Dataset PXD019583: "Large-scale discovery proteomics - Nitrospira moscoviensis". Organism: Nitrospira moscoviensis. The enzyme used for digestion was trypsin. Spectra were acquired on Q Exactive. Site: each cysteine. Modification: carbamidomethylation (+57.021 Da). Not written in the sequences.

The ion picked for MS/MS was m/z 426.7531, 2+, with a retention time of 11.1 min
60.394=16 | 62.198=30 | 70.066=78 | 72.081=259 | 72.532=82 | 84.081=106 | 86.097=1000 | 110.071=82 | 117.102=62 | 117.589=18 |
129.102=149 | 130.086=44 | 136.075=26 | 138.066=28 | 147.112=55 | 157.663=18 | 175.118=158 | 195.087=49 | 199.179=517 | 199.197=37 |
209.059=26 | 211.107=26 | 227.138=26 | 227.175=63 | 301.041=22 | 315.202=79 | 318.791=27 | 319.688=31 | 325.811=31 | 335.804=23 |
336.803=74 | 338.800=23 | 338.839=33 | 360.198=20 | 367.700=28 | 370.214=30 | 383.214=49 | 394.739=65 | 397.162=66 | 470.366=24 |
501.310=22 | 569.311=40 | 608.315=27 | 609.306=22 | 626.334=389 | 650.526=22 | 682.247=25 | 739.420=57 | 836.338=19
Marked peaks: 72.08 is immonium V; 86.10 is immonium L/I; 110.07 is immonium H; 175.12 is y1; 199.18 is a2; 227.18 is b2; 370.21 is y7^2+; 383.21 is y3; 569.31 is y5; 609.31 is y6-NH3; 626.33 is y6; 739.42 is y7
Candidates:
  LIGSVAHR	fairly confident, 95%
From protein: Putative Universal stress protein (NITMOv2_3831, A0A0K2GGY3)
Location: 122-129
Precursor neutral mass: 851.492 Da
Order not shown by the fragments: S4-V5, A6-H7